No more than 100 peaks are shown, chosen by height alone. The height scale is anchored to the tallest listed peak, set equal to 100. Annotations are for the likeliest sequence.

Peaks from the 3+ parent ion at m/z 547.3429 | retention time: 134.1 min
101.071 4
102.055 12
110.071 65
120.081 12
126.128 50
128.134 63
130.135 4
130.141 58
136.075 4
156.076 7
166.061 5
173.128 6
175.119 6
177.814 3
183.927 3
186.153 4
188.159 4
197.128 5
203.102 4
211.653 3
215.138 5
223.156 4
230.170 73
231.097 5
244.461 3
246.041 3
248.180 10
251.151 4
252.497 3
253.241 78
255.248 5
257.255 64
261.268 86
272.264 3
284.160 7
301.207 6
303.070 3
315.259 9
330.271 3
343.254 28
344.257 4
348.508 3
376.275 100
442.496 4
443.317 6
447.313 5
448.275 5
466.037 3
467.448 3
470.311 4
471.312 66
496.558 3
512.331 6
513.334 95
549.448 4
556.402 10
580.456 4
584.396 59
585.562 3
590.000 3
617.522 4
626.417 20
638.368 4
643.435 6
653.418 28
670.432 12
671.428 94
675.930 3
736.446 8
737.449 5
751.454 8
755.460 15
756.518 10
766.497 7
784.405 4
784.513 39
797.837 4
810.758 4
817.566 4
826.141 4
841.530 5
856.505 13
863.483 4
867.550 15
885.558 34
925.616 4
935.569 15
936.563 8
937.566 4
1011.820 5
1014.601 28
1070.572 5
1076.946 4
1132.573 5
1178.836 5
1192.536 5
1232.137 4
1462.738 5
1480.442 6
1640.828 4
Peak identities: 376.275: y1+; 513.334: y2+; 671.428: b4+; 230.170: cleaved tag; 471.312: b2+; 110.071: Imm-H; 128.134: tag reporter; 584.396: b3+; 130.141: tag reporter; 126.128: tag reporter; 784.513: b5+; 885.558: b6+; 1014.601: b7+; 343.254: b1+; 653.418: b4-H2O+; 626.417: y3+; 867.550: b6-H2O+; 755.460: y4+; 856.505: y5+; 102.055: Imm-E; 556.402: a3+; 756.518: a5+; 315.259: a1+; 766.497: b5-H2O+; 443.317: a2+; 643.435: a4+; 197.128: internal-LT-H2O; 231.097: internal-TE; 737.449: y4-H2O+; 215.138: internal-LT; 251.151: internal-LH; 130.135: tag reporter; 223.156: internal-LH-CO; 101.071: Imm-Q; 203.102: internal-TE-CO; 344.257: b1+ M+1
Best match: (tmt)-LQLSLTELHK(tmt) (confidence 99%)
Formula: C69[13C]8H132N16[15N]2O20
Share of listed intensity explained: 67%
Bonds covered: 9 of 9
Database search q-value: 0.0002
Measured neutral mass: 1639.007 Da
Order not fixed by the main ion series: none

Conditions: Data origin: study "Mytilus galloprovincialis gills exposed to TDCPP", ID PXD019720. Sample species: Mytilus galloprovincialis. Sample conditions: run type: fraction series; material: gills; mixed conditions: control, solvent control (acetone) and TDCPP 10 µg/L at 7 and 28 days; extract: high pH reversed-phase peptide fraction; fraction: fraction 7. Enzyme used for proteolysis: trypsin. The mass spectrometer was LTQ Orbitrap Elite.